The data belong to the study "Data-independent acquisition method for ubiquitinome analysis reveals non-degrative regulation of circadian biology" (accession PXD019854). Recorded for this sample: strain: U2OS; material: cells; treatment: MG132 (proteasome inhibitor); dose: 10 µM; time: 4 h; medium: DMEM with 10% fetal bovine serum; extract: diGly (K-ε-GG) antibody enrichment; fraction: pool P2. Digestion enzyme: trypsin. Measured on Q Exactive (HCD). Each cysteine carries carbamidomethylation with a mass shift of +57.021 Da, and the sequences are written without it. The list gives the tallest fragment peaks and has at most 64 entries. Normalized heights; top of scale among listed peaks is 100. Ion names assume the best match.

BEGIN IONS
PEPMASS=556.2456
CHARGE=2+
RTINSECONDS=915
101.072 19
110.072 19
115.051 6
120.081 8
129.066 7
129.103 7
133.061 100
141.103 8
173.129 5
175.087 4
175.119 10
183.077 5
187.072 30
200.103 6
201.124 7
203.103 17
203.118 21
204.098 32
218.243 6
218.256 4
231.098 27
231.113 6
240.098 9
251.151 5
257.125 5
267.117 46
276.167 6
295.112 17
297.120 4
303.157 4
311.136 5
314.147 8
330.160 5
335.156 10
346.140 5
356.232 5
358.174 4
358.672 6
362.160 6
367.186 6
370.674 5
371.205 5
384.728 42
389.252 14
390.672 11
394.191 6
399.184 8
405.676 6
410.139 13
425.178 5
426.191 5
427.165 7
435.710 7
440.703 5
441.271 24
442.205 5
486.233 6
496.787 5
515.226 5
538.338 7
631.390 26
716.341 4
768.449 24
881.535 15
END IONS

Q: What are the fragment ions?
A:
133.061 y1
267.117 a2
204.098 y2
187.072 y2-NH3
101.072 imm(Q)
295.112 b2
410.139 b3
390.672 b5 2+
314.147 y3-H2O
120.081 imm(F)
486.233 int(DK[GG]Q)
115.051 y1-H2O
231.113 b2-CH4SO
346.140 b3-CH4SO
442.205 y4-H2O
716.341 b5-CH4SO

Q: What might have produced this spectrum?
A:
  M[Oxidation]FDK[GG]QQAN, 99%

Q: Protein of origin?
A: Eukaryotic translation initiation factor 3 subunit B (EIF3B, P55884), residues 605 to 612.

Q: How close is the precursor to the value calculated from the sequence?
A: From the calculated m/z, 556.2455, an error of +0.2 ppm follows.

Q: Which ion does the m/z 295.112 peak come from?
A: You are looking at b2 at m/z 295.112, which corresponds to the first 2 residues (MF), charge 1+.